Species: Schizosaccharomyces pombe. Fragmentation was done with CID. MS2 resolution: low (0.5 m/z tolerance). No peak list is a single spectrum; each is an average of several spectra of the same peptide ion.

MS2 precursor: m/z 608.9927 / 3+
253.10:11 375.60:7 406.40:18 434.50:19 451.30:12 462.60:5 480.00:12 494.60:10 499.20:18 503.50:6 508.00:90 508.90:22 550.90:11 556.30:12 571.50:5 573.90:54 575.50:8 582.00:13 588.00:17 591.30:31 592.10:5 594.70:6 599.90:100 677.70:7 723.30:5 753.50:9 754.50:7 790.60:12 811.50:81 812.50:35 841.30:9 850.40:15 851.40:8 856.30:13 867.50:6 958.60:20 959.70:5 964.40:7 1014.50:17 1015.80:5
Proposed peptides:
#1 ISSRPNVLM[Oxidation]PNQPEVK, 0.98
Mods: oxidation on M9
Matched intensity: 47%
Cleavages seen: 6 of 15
Source protein: Hydroxamate-type ferrichrome siderophore peptide synthetase (sib1, Q9P7T1)
Taxon: Schizosaccharomyces pombe
Assigned peaks: 406.40 (y(7)++), 434.50 (b(8)++), 480.00 (y(8)++), 508.00 (b(9)++), 556.30 (b(10)++), 571.50 (y(15)+++), 677.70 (b(12)++), 790.60 (b(14)++), 811.50 (y(7)), 812.50 (y(7) M+1), 856.30 (y(15)++), 867.50 (b(8)), 958.60 (y(8)), 959.70 (y(8) M+1), 1014.50 (b(9))